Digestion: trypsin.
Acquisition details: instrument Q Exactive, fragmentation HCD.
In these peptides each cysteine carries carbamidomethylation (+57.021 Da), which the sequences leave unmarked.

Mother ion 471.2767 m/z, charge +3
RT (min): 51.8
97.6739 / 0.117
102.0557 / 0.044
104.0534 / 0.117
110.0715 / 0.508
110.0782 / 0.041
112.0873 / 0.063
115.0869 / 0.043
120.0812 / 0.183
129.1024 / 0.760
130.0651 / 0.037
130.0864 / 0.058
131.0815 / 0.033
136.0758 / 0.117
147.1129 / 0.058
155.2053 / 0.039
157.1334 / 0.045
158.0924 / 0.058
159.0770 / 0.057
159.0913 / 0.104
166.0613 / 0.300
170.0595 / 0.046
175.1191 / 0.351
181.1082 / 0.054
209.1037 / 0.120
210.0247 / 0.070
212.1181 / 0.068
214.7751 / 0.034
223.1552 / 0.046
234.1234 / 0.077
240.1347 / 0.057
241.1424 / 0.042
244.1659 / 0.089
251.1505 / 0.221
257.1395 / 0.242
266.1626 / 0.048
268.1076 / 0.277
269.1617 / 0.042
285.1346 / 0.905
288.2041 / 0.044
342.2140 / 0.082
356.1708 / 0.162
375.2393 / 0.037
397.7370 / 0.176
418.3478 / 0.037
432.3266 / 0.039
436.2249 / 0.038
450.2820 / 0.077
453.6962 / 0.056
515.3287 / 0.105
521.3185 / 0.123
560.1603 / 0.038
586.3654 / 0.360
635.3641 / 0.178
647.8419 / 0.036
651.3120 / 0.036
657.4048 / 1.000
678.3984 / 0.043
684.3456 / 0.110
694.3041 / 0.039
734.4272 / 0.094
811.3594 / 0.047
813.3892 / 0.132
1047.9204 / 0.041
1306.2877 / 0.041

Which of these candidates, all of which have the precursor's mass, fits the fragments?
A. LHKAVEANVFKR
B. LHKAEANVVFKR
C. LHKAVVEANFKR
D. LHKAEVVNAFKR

Option D.

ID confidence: high
Fragment ions: 175.1191 = y1 | 521.3185 = y4 | 635.3641 = y5 | 734.4272 = y6 | 251.1505 = b2 | 450.2820 = b4 | 678.3984 = b6 | 158.0924 = y1-NH3 | 223.1552 = a2 | 102.0557 = imm. E | 110.0715 = imm. H | 112.0873 = imm. R-NH3 | 120.0812 = imm. F